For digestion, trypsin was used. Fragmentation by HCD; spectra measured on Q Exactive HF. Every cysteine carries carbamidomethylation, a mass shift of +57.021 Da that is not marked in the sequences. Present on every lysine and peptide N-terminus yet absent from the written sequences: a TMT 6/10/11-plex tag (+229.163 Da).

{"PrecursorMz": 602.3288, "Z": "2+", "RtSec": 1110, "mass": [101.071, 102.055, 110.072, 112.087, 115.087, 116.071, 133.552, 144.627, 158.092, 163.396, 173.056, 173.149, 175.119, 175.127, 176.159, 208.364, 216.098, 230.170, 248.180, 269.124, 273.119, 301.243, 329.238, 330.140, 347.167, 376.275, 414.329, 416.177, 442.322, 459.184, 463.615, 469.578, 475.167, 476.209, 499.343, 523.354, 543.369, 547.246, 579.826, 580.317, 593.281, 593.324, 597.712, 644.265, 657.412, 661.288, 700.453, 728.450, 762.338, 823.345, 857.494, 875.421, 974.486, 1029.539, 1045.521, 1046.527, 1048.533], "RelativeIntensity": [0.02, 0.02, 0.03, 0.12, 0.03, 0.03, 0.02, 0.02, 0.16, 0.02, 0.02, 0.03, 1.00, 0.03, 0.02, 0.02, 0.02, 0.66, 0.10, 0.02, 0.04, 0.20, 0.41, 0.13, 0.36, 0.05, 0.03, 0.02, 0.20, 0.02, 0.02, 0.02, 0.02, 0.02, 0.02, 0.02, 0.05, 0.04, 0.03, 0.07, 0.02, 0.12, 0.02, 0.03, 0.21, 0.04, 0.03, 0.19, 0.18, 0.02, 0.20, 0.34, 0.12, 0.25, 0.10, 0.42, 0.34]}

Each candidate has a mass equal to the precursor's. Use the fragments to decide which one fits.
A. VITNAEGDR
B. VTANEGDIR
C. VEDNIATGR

Candidate A. b and y ions matched to peaks: 14 for A, 4 for B and 4 for C.

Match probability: 0.99
Peak annotations: y1 (175.12); intact tag (230.17); b1 (329.24); y3 (347.17); y8 (875.42); b8 (1029.54); b4 (657.41); b2 (442.32); b6 (857.49); a1 (301.24); b5 (728.45); y7 (762.34); y1-NH3 (158.09); y3-NH3 (330.14); prec-H2O 2+ (593.32); immonium R-NH3 (112.09); b3 (543.37); y6 (661.29); y5 (547.25); y2-NH3 (273.12); a5 (700.45); a2 (414.33); y6-NH3 (644.27); internal TN (216.10); y4-NH3 (459.18); internal GD (173.06); y4 (476.21); immonium E (102.06); internal TNAE (416.18)